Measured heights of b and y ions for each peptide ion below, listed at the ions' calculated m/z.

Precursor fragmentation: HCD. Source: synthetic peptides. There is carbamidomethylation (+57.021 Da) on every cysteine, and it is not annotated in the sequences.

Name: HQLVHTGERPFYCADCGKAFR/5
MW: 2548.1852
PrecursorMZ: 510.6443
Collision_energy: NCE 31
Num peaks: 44
175.119 27 y1
261.163 6 y4^2+
266.125 36 b2
289.674 10 y5^2+
308.172 35 b5^2+
322.187 17 y2
358.696 9 b6^2+
369.689 100 y6^2+
379.209 38 b3
387.206 3 b7^2+
393.224 80 y3
427.203 8 y7^2+
434.895 3 b11^3+
451.728 1 b8^2+
462.721 7 y8^2+
478.277 63 b4
497.888 2 y12^3+
521.319 13 y4
529.778 7 b9^2+
542.593 14 b13^3+
542.737 15 y9^2+
549.922 3 y13^3+
566.272 5 b14^3+
578.341 37 y5
592.936 7 y14^3+
604.614 25 b15^3+
611.943 35 y15^3+
615.336 5 b5
624.268 8 y10^2+
645.626 69 y16^3+
651.839 7 b11^2+
691.312 10 y17^3+
724.335 6 y18^3+
738.372 17 y6
746.329 5 y12^2+
773.405 6 b7
813.386 6 b13^2+
848.904 3 b14^2+
853.398 15 y7
906.418 6 b15^2+
917.412 6 y15^2+
924.436 9 y8
967.935 6 y16^2+
1084.466 4 y9

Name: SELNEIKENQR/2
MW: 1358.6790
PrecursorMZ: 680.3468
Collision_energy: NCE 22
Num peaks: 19
175.119 6 y1
217.082 15 b2
303.178 2 y2
330.166 8 b3
417.220 18 y3
444.209 7 b4
515.767 18 y8^2+
546.263 34 y4
572.309 100 y9^2+
573.251 25 b5
674.358 46 y5
686.336 22 b6
787.442 32 y6
814.430 5 b7
916.485 13 y7
943.473 10 b8
1030.528 10 y8
1143.612 3 y9
1185.575 2 b10

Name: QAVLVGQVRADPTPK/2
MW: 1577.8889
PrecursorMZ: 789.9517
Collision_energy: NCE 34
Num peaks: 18
147.113 27 y1
200.103 29 b2
244.166 100 y2
299.171 51 b3
345.213 5 y3
412.255 13 b4
442.266 30 y4
628.330 4 y6
640.870 2 y12^2+
784.431 2 y7
883.500 2 y8
1011.558 4 y9
1068.580 40 y10
1137.637 83 b11
1167.648 22 y11
1280.732 20 y12
1335.738 9 b13
1379.801 8 y13

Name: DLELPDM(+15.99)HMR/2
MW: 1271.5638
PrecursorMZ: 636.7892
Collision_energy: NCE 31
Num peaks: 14
175.119 10 y1
229.118 62 b2
306.159 4 y2
358.161 63 b3
401.670 35 y6^2+
443.218 5 y3
458.212 18 y7^2+
471.245 3 b4
522.734 2 y8^2+
590.254 11 y4
705.281 3 y5
802.333 100 y6
915.418 17 y7
1044.460 13 y8

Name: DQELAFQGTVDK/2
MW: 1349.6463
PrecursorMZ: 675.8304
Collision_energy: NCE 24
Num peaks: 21
147.113 6 y1
244.093 75 b2
262.140 10 y2
361.208 7 y3
373.135 76 b3
397.706 1 y7^2+
462.256 4 y4
486.219 34 b4
489.766 1 y9^2+
519.277 28 y5
554.288 1 y10^2+
557.257 18 b5
647.336 20 y6
704.325 5 b6
794.404 71 y7
832.384 3 b7
865.441 100 y8
889.405 2 b8
978.525 54 y9
990.453 1 b9
1107.568 61 y10

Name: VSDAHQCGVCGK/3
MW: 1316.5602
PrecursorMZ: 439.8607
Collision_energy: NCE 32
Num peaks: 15
147.113 16 y1
187.108 16 b2
204.134 48 y2
364.165 74 y3
463.233 7 y4
473.205 72 y8^2+
508.724 48 y9^2+
520.255 24 y5
557.724 5 b10^2+
566.237 27 y10^2+
609.753 100 y11^2+
680.285 45 y6
808.344 38 y7
855.341 20 b8
945.403 11 y8

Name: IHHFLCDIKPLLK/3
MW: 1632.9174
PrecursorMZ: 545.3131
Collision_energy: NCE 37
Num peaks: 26
147.113 61 y1
251.150 84 b2
260.197 36 y2
356.260 6 y6^2+
373.281 7 y3
388.209 40 b3
462.213 7 b7^2+
470.334 100 y4
493.789 7 y8^2+
518.755 3 b8^2+
535.278 20 b4
550.331 4 y9^2+
598.429 23 y5
623.865 6 y10^2+
631.329 3 b10^2+
648.362 10 b5
692.394 19 y11^2+
711.513 12 y6
808.392 4 b6
826.540 9 y7
923.419 19 b7
986.570 14 y8
1036.503 9 b8
1099.654 15 y9
1164.598 4 b9
1246.723 7 y10

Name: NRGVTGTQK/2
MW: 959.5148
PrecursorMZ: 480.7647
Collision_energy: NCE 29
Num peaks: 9
147.113 100 y1
271.151 12 b2
343.683 14 b7^2+
427.241 34 b4
528.289 18 b5
585.310 36 b6
686.358 52 b7
690.378 12 y7
814.417 78 b8

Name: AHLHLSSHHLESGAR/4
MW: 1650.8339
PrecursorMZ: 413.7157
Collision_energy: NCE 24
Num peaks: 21
175.119 21 y1
209.103 19 b2
322.187 17 b3
330.185 20 b6^2+
340.842 45 b9^3+
378.537 33 b10^3+
385.201 23 y7^2+
390.210 64 y4
398.539 39 y11^3+
421.551 35 b11^3+
442.230 40 b8^2+
444.225 17 y12^3+
459.246 61 b4
481.920 61 y13^3+
497.247 60 y9^2+
510.760 41 b9^2+
519.252 87 y5
527.606 58 y14^3+
540.763 100 y10^2+
597.305 33 y11^2+
632.336 23 y6